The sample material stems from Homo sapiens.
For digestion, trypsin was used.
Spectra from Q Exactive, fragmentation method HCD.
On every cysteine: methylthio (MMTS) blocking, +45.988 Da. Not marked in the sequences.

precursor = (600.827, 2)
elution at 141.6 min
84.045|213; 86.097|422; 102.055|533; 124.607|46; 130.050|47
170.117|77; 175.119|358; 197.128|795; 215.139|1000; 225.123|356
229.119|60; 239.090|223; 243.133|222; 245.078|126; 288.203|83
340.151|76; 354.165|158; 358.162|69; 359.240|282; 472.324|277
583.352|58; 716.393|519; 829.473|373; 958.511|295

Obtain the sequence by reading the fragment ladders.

The precursor at m/z 600.827 with charge 2+ has a neutral mass of 1199.639 Da.

y series (read from the C-terminus; start 19.018, water plus a proton):
y1 175.119: +156.101 = R
y2 288.203: +113.084 = L/I
y3 359.240: +71.037 = A
y4 472.324: +113.084 = L/I
y6 716.393: +244.069 = possibly D + E, or M(+15.99) + P (order not shown)
y7 829.473: +113.080 = L/I
y8 958.511: +129.038 = E
End of the y ladder to MH+: 242.14 = possibly E + L/I, or K + N (order not shown)

These singly charged ions give only part of the sequence: {242.14}EL{244.069}LALR. Any L could be I.

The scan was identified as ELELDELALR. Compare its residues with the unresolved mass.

EL weighs 242.127, for the gap of 242.14.
DE weighs 244.070, for the gap of 244.069.
The peptide's calculated mass is 1199.640 Da.

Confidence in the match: confident
Peak labels:
y1: 175.119
y2: 288.203
y3: 359.240
y4: 472.324
y6: 716.393
y7: 829.473
y8: 958.511
b2: 243.133
y5-H2O: 583.352
b2-H2O: 225.123
b3-H2O: 354.165
a1: 102.055
a2: 215.139
internal-LD: 229.119
internal-DE: 245.078
internal-ELD-H2O: 340.151
internal-ELD: 358.162
Imm-E-H2O: 84.045
Imm-L/I: 86.097